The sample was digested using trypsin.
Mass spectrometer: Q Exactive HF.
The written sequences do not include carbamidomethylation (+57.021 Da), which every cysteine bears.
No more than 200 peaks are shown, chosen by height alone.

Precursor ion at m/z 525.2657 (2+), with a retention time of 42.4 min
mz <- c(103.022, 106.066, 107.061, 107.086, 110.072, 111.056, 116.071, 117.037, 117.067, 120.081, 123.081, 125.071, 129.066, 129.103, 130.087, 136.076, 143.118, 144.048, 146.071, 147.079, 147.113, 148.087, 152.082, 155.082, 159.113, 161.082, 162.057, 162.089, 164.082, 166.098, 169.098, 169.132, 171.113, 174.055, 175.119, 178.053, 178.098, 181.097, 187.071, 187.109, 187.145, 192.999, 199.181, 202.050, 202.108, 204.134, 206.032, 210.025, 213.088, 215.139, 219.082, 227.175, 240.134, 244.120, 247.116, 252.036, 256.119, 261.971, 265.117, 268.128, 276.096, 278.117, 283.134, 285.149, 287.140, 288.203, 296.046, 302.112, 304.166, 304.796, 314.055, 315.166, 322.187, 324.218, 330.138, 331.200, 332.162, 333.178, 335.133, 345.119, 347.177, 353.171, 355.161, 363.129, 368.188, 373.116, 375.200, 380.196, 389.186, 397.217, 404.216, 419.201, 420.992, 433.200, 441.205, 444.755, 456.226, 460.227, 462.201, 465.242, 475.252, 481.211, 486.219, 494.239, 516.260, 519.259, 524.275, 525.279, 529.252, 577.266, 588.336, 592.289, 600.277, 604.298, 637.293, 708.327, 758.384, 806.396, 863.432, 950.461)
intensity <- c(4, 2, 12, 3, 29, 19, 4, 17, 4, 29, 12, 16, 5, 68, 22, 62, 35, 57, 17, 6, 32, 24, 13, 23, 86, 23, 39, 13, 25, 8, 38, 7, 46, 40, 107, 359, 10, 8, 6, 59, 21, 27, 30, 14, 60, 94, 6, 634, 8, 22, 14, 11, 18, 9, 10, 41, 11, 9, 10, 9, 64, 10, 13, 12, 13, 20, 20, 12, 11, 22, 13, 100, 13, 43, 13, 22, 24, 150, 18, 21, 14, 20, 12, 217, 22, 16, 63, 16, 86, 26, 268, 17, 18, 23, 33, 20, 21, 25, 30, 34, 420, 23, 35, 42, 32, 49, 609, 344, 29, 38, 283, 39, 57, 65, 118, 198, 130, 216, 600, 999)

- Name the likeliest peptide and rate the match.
  1) VSGW(+31.99)LAAEGK [fairly confident, 90%]

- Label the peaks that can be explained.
  147.113 y1, 204.134 y2, 333.178 y3, 404.216 y4, 475.252 y5, 588.336 y6, 806.396 y7, 863.432 y8, 950.461 y9, 187.109 b2, 462.201 b4, 129.103 y1-H2O, 130.087 y1-NH3, 315.166 y3-H2O, 169.098 b2-H2O, 159.113 a2, 516.260 precursor-H2O 2+, 187.071 internal EG, 276.096 internal GW(+31.99), 304.166 internal W(+31.99)L-CO, 332.162 internal W(+31.99)L, 345.119 internal SGW(+31.99)-H2O, 363.129 internal SGW(+31.99), 389.186 internal GW(+31.99)L

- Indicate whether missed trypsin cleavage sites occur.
  Missed sites: 0.

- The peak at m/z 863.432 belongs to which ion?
  That's y8 at m/z 863.432, in other words the last 8 residues (GWLAAEGK), charge 1+.